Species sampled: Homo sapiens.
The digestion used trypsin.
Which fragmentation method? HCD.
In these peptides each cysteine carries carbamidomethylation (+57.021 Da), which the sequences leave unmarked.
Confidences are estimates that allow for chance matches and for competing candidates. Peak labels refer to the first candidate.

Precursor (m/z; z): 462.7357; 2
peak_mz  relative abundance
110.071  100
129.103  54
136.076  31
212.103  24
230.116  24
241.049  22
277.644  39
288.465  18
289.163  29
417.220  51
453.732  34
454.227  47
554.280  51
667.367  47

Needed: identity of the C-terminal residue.
R = arginine.

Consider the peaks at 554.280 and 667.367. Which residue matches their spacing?
With a residue mass of 113.084, leucine or isoleucine (L/I) matches the gap of 113.087.

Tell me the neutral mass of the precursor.
A neutral mass of 923.457 Da follows from (m/z − 1.00728) × 2.

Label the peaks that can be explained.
{"110.07": "Imm-H", "230.12": "a2", "277.64": "y5²⁺", "289.16": "y3", "417.22": "y4", "453.73": "p-H2O²⁺", "454.23": "p-NH3²⁺", "554.28": "y5", "667.37": "y6"}

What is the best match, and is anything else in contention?
QELHQGGR
Confidence: confident, 99%
Also possible: none

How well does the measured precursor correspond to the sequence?
The theoretical m/z is 462.7359, which gives an error of -0.5 ppm.

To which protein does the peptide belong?
Lysosomal alpha-glucosidase (GAA, P10253), residues 429 to 436.